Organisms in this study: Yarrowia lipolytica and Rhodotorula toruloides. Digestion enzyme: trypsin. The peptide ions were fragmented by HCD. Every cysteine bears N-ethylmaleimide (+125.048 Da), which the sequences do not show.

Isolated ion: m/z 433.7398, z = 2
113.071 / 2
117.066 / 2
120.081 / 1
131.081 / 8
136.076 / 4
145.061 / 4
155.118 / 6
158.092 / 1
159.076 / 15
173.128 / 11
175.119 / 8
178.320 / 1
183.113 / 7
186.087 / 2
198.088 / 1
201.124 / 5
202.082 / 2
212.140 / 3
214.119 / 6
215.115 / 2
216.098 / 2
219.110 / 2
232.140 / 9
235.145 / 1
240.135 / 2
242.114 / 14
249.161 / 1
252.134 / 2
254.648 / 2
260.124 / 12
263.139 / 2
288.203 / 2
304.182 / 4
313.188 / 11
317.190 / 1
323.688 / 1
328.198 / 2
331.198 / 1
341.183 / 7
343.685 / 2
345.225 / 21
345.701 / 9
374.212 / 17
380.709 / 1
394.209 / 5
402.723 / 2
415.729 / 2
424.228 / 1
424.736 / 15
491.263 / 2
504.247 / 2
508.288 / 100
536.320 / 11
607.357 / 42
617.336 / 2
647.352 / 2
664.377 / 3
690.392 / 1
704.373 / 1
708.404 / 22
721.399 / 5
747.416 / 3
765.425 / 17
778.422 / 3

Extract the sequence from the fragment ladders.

With a charge of 2+, the precursor at m/z 433.7398 amounts to 865.465 Da as a neutral molecule.

y ladder (C-terminus first), start = water + proton (19.018):
y1 175.119: +156.101 = R
y2 232.140: +57.021 = G
y3 345.225: +113.085 = L/I
y4 508.288: +163.063 = Y
y5 607.357: +99.069 = V
y6 708.404: +101.047 = T
y7 765.425: +57.021 = G
Remainder from the last y ion to MH+: 101.05 = T

b series, reading in from the N-terminus, initial value a proton (1.007):
b2 159.076: +158.069 = perhaps A + S, or G + T (order unknown)
b3 260.124: +101.048 = T

TGTVYLGR is the matched peptide, and its calculated mass is 865.466 Da. Caveat: nothing in these steps tells L from I.

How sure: confident
Annotation:
ion	m/z
a2	131.081
imm Y	136.076
y1-NH3	158.092
b2	159.076
internal-TV-CO	173.128
y1	175.119
internal-TV-H2O	183.113
internal-TV	201.124
y2-NH3	215.115
y2	232.140
internal-VY-CO	235.145
b3-H2O	242.114
y4++	254.648
b3	260.124
internal-VY	263.139
y5++	304.182
y3-NH3	328.198
b4-H2O	341.183
y3	345.225
y6-H2O++	345.701
y7-H2O++	374.212
parent-H2O++	424.736
y4-NH3	491.263
b5-H2O	504.247
y4	508.288
y5	607.357
y6-H2O	690.392
y6	708.404
y7-H2O	747.416
y7	765.425